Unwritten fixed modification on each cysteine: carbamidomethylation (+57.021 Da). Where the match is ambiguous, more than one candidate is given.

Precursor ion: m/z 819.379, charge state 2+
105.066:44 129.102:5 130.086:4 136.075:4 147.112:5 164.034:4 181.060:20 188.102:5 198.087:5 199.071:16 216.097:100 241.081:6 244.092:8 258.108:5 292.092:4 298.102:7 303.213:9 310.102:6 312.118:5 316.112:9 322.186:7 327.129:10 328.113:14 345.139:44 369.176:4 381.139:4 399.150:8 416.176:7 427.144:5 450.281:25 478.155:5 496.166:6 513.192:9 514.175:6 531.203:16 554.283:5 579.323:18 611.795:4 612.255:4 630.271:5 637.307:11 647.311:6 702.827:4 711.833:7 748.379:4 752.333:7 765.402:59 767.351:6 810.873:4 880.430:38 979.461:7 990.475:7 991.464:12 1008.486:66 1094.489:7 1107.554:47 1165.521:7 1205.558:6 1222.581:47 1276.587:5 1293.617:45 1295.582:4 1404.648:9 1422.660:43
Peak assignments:
147.112	y1 +K
303.213	y2 +R
450.281	y3 +F
579.323	y4 +E
765.402	y5 +W
880.430	y6 +D
1008.486	y7 +Q
1107.554	y8 +V
554.283	y8^2+
1222.581	y9 +D
611.795	y9^2+
1293.617	y10 +A
647.311	y10^2+
1422.660	y11 +E
711.833	y11^2+
216.097	b2 +SQ
345.139	b3 +E
416.176	b4 +A
531.203	b5 +D
630.271	b6 +V
129.102	y1-18
130.086	y1-17
748.379	y5-17
990.475	y7-18
991.464	y7-17
1205.558	y9-17
1276.587	y10-17
1404.648	y11-18
702.827	y11-18^2+
767.351	y12-17^2+
198.087	b2-18
199.071	b2-17
327.129	b3-18
328.113	b3-17
399.150	b4-17
513.192	b5-18
514.175	b5-17
612.255	b6-18
188.102	a2
810.873	prec-17^2+
244.092	internal QD
258.108	internal QE
298.102	internal EAD-18
316.112	internal EAD
Potential peptides:
- SQEADVQDWEFRK (prob. 99%)
Explained intensity: 82%; Bond coverage: 11 of 12; Precursor neutral mass: 1636.743 Da; Stretches of unproven order: S1-Q2

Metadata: In terms of species, the sample is from Homo sapiens. Recorded for this sample: strain: HEK293; material: cells; extract: total proteome; method: SILAC labelling; fraction: 08. The proteins had been digested by trypsin. Acquired with HCD fragmentation.